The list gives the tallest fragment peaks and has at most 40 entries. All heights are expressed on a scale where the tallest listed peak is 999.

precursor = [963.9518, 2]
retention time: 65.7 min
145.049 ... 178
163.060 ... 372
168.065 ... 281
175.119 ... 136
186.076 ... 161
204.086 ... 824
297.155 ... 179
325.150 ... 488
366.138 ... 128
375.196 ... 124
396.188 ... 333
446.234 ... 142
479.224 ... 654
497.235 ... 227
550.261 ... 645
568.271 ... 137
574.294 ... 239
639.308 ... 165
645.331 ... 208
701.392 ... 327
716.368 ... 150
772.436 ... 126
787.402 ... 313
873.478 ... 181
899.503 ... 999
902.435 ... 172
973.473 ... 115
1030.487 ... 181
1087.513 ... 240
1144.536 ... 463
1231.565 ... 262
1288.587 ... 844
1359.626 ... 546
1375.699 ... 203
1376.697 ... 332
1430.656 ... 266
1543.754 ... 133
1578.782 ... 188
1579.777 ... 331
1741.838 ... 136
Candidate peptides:
1. (pyro)-QAAAATAAGSGGGADAAAGAAAER | 99%
Modified residues: cyclisation to pyroglutamate on the N-terminus
Formula: C76H123N27O32
Monoisotopic mass: 1925.8827 Da
Error: +3.3 ppm
Cleavages seen: 18 of 23
Source protein: 3-oxo-5-alpha-steroid 4-dehydrogenase C-terminal domain-containing protein (CHLRE_14g627950v5, A0A2K3CYJ0)
Location: 201-224
Order not shown by the fragments: Q1-A4, G19-A20, A22-E23
Explained peaks:
m/z 175.119: y1
m/z 375.196: y3
m/z 446.234: y4
m/z 574.294: y6
m/z 645.331: y7
m/z 716.368: y8
m/z 787.402: y9
m/z 902.435: y10
m/z 973.473: y11
m/z 1030.487: y12
m/z 1087.513: y13
m/z 1144.536: y14
m/z 1231.565: y15
m/z 1288.587: y16
m/z 1359.626: y17
m/z 1430.656: y18
m/z 325.150: b4
m/z 396.188: b5
m/z 497.235: b6
m/z 568.271: b7
m/z 639.308: b8
m/z 479.224: b6-H2O
m/z 550.261: b7-H2O
m/z 297.155: a4

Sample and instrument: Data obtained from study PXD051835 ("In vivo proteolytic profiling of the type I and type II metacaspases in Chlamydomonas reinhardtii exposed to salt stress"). The sample comes from Chlamydomonas reinhardtii. Conditions of this sample: material: cells; extract: N-terminal peptides enriched by strong cation exchange; mix: wild type (light label) and metacaspase mutant (heavy label). Digestion was done with trypsin. Fragmentation was carried out by HCD, with Q Exactive HF as the instrument.